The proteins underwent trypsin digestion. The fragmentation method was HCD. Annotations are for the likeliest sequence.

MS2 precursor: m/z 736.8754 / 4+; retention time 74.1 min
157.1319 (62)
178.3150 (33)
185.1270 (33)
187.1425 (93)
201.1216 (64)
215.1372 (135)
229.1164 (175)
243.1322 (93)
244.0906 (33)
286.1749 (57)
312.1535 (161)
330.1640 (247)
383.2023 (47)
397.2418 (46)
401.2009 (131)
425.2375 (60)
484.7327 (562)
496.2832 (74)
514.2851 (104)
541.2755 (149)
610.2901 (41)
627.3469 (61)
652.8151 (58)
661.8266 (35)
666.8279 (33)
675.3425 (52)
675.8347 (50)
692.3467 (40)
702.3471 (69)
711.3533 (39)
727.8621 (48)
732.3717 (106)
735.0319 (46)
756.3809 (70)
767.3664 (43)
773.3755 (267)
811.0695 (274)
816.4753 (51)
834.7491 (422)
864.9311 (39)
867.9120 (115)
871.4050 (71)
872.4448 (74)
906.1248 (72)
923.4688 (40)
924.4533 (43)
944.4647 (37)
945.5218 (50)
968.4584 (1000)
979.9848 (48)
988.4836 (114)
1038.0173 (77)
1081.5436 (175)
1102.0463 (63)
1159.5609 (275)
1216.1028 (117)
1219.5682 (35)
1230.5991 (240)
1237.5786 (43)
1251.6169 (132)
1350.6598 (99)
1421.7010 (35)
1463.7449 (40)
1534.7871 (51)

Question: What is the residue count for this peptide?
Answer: Its length is 26 residues.

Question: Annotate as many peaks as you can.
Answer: y6 at 756.3809, y7 +D at 871.4050, y8 +P at 968.4584, y8 2+ at 484.7327, y9 +L at 1081.5436, y9 2+ at 541.2755, y15 2+ at 867.9120, y16 2+ +I at 924.4533, y17 2+ +Q at 988.4836, y18 2+ +V at 1038.0173, y18 3+ at 692.3467, y19 2+ +Q at 1102.0463, y19 3+ at 735.0319, y20 3+ +D at 773.3755, y21 2+ +I at 1216.1028, y21 3+ at 811.0695, y22 2+ +A at 1251.6169, y22 3+ at 834.7491, y23 3+ +L at 872.4448, y24 3+ +T at 906.1248, y25 3+ +D at 944.4647, b2 +ID at 229.1164, b3 +T at 330.1640, b5 +LA at 514.2851, b3-H2O at 312.1535, b4-H2O at 425.2375, b17-H2O 2+ at 923.4688, a2 at 201.1216, p-H2O 4+ at 732.3717, int LA-CO at 157.1319, int LA at 185.1270, int TL-CO at 187.1425, int TL at 215.1372, int DQ at 244.0906, int TLA at 286.1749, int SVLP at 397.2418, int DTLA at 401.2009

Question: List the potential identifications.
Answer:
1. IDTLAIDQVQIHENSSVLPDEMLAHR	0.99

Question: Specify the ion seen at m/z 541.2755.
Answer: The ion y9 2+ accounts for m/z 541.2755: the last 9 residues (LPDEMLAHR), charge 2+.

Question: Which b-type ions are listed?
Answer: b2, b3 and b5.

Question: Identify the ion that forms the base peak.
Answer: You are looking at y8 at m/z 968.4584, which corresponds to the last 8 residues (PDEMLAHR), charge 1+.